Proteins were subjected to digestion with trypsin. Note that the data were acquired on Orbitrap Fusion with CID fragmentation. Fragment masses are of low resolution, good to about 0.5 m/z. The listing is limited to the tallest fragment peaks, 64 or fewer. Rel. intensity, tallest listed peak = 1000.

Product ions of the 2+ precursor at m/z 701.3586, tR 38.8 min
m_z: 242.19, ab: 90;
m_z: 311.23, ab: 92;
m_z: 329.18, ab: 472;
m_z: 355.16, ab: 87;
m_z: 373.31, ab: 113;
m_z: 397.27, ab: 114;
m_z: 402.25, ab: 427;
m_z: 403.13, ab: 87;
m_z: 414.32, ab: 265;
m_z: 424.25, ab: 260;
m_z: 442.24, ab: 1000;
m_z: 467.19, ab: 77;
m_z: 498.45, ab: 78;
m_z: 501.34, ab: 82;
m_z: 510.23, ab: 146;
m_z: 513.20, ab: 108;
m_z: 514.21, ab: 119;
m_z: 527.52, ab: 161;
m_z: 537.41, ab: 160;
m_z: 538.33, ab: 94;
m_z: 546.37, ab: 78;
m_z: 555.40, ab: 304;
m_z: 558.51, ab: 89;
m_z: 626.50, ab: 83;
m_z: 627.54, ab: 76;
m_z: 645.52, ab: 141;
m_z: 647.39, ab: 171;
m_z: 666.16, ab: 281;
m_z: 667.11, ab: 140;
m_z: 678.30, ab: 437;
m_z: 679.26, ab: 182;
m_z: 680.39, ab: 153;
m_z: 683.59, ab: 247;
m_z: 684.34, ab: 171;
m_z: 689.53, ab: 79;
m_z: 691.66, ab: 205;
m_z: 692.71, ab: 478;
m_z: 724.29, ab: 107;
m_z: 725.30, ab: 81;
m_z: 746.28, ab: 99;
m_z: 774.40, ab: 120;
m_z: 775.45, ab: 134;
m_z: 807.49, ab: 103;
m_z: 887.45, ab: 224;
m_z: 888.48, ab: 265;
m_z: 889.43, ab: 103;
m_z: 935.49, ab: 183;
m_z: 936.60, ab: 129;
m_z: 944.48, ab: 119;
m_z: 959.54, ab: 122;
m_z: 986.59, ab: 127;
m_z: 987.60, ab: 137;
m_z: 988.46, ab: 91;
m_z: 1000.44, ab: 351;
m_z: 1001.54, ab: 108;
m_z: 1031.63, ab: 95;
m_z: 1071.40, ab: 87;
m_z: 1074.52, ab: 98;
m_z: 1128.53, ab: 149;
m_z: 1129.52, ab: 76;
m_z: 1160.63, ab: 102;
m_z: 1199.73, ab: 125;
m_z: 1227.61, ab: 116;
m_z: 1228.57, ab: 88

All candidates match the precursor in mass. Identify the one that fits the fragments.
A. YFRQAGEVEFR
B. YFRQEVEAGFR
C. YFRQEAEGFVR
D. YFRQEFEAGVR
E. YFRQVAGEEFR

(D)

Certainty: 0.99
Peaks accounted for:
- b2+, 311.23
- y4+, 402.25
- y4+ isotope, 403.13
- b3+, 467.19
- y9++, 546.37
- y6+, 678.30
- y6+ isotope, 679.26
- parent-H2O++, 692.71
- b5+, 724.29
- y7+, 807.49
- y8+, 935.49
- y8+ isotope, 936.60
- b7+, 1000.44
- b7+ isotope, 1001.54
- b8+, 1071.40
- y9-NH3+, 1074.52
- b9+, 1128.53
- b9+ isotope, 1129.52
- b10+, 1227.61
- b10+ isotope, 1228.57